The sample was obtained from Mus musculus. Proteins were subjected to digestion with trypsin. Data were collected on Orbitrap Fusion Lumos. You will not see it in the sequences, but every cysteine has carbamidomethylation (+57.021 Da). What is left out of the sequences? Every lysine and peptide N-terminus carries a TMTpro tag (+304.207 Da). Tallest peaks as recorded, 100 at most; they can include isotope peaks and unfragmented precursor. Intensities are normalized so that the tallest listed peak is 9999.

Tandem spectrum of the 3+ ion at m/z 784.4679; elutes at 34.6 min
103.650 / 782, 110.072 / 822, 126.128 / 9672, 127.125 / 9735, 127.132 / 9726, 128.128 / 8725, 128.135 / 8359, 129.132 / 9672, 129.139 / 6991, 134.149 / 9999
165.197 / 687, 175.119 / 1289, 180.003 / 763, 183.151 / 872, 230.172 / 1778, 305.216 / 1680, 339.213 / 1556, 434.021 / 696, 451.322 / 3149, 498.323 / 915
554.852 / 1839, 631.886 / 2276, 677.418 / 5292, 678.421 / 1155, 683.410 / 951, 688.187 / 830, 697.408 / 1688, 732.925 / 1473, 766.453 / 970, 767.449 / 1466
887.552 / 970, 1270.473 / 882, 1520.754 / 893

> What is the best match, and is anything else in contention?
IKEEPGMAPIPEK
Est. probability: 99%
Alternatives: none close

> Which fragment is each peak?
- y1, 451.322
- y3, 677.418
- y3^2, 339.213
- y5, 887.552
- b4^2, 554.852
- b6^2, 631.886
- b7^2, 697.408
- b8^2, 732.925
- whole tag, 305.216
- tag reporter, 126.128
- tag reporter, 127.125
- tag reporter, 127.132
- tag reporter, 128.128
- tag reporter, 128.135
- tag reporter, 129.132
- tag reporter, 129.139
- tag reporter, 134.149
- y3 13C, 678.421

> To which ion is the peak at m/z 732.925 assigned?
Ion: b8^2. m/z: 732.925. Corresponds to the first 8 residues (IKEEPGMA), charge 2+.

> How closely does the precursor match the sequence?
The calculated value is m/z 784.4657, and the resulting error is +2.8 ppm.